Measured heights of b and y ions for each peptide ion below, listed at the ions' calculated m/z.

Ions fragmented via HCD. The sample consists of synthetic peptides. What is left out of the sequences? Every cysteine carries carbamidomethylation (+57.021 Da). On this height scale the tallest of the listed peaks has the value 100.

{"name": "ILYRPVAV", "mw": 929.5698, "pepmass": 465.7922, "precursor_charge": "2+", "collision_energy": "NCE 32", "mass": [118.086, 189.123, 227.175, 273.674, 322.200, 385.245, 541.346, 546.340, 643.393, 704.409, 742.461, 813.498, 817.493], "RelativeIntensity": [11, 8, 11, 1, 2, 5, 6, 5, 1, 100, 9, 12, 44], "ann": ["y1", "y2", "b2", "b4++", "b5++", "y4", "y5", "b4", "b5", "y6", "b6", "b7", "y7"]}

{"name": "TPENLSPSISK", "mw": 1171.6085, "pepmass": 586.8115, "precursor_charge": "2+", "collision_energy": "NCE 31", "mass": [147.113, 199.108, 234.145, 328.150, 347.229, 434.261, 442.193, 531.314, 536.288, 555.277, 618.346, 642.309, 731.430, 826.394, 845.473, 939.478, 974.515, 1071.568], "RelativeIntensity": [11, 36, 38, 11, 6, 5, 14, 51, 100, 12, 61, 6, 24, 5, 48, 4, 44, 6], "ann": ["y1", "b2", "y2", "b3", "y3", "y4", "b4", "y5", "y10++", "b5", "y6", "b6", "y7", "b8", "y8", "b9", "y9", "y10"]}

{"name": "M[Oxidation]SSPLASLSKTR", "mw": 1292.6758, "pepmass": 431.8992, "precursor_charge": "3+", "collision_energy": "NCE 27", "mass": [175.119, 202.634, 235.075, 246.150, 276.167, 302.692, 322.107, 346.208, 381.727, 404.262, 419.159, 438.269, 486.795, 491.294, 530.311, 532.244, 573.828, 603.281, 604.378, 690.313, 691.410, 762.447, 875.531, 972.584], "RelativeIntensity": [3, 1, 18, 5, 5, 6, 4, 15, 28, 7, 1, 22, 100, 36, 35, 3, 18, 2, 12, 1, 23, 26, 7, 2], "ann": ["y1", "y3++", "b2", "y4++", "y2", "y5++", "b3", "y6++", "y7++", "y3", "b4", "y8++", "y9++", "y4", "y10++", "b5", "y11++", "b6", "y5", "b7", "y6", "y7", "y8", "y9"]}

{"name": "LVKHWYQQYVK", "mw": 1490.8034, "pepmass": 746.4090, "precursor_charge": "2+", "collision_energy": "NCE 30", "mass": [147.113, 213.160, 246.181, 341.255, 409.245, 478.314, 537.303, 542.290, 576.285, 623.822, 640.333, 664.393, 665.362, 673.356, 689.867, 827.456, 828.425, 955.515, 1014.504, 1083.573, 1151.563, 1246.637, 1279.658, 1345.705], "RelativeIntensity": [34, 13, 25, 5, 17, 11, 12, 12, 78, 25, 75, 12, 17, 13, 17, 4, 54, 3, 82, 10, 100, 12, 17, 9], "ann": ["y1", "b2", "y2", "b3", "y3", "b4", "y4", "b8++", "y8++", "b9++", "y9++", "b5", "y5", "b10++", "y10++", "b6", "y6", "b7", "y7", "b8", "y8", "b9", "y9", "b10"]}

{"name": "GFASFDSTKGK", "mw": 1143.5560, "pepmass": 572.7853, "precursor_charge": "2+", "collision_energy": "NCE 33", "mass": [147.113, 204.134, 205.097, 276.134, 332.229, 363.166, 391.706, 433.277, 435.222, 470.740, 520.309, 544.275, 635.336, 782.404, 869.436, 940.473], "RelativeIntensity": [4, 16, 100, 26, 20, 6, 11, 11, 16, 17, 31, 4, 50, 48, 85, 71], "ann": ["y1", "y2", "b2", "b3", "y3", "b4", "y7++", "y4", "y8++", "y9++", "y5", "y10++", "y6", "y7", "y8", "y9"]}

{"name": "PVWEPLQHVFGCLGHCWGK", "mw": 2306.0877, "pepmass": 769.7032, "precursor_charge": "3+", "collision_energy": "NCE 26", "mass": [147.113, 197.128, 204.134, 383.208, 390.214, 494.256, 512.250, 543.790, 550.244, 611.268, 617.324, 660.802, 687.303, 729.332, 744.325, 793.361, 850.446, 898.430, 962.951, 1055.991, 1074.461, 1105.525, 1221.529], "RelativeIntensity": [3, 47, 2, 12, 2, 10, 26, 14, 2, 7, 3, 2, 2, 6, 5, 3, 7, 74, 14, 100, 6, 9, 13], "ann": ["y1", "b2", "y2", "b3", "y3", "b8++", "b4", "b9++", "y4", "y10++", "b10++", "y11++", "y5", "y12++", "y6", "y13++", "b7", "y15++", "y16++", "y17++", "y9", "y18++", "y10"]}

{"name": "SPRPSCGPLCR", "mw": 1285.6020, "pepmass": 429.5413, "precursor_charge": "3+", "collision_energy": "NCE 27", "mass": [175.119, 185.092, 263.143, 273.147, 301.658, 335.150, 341.193, 343.158, 371.669, 420.195, 448.234, 473.715, 525.278, 545.286, 551.766, 600.292, 602.308, 685.309, 742.330, 762.339], "RelativeIntensity": [89, 7, 4, 69, 17, 32, 13, 6, 15, 8, 54, 10, 37, 100, 36, 41, 79, 10, 50, 7], "ann": ["y1", "b2", "b5++", "y4++", "y5++", "y2", "b3", "b6++", "b7++", "b8++", "y3", "y8++", "b5", "y4", "y9++", "y10++", "y5", "b6", "b7", "y6"]}

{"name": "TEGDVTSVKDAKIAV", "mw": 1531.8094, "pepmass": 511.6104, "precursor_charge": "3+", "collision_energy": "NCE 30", "mass": [118.086, 189.123, 231.098, 288.119, 302.207, 372.734, 403.146, 430.302, 465.785, 501.340, 516.308, 565.843, 616.366, 623.356, 651.867, 672.854, 716.388, 744.461, 930.562, 1031.609], "RelativeIntensity": [10, 12, 45, 2, 3, 3, 2, 2, 5, 4, 15, 10, 4, 5, 100, 1, 18, 8, 4, 4], "ann": ["y1", "y2", "b2", "b3", "y3", "y7++", "b4", "y4", "y9++", "y5", "y10++", "y11++", "y6", "y12++", "y13++", "b13++", "y14++", "y7", "y9", "y10"]}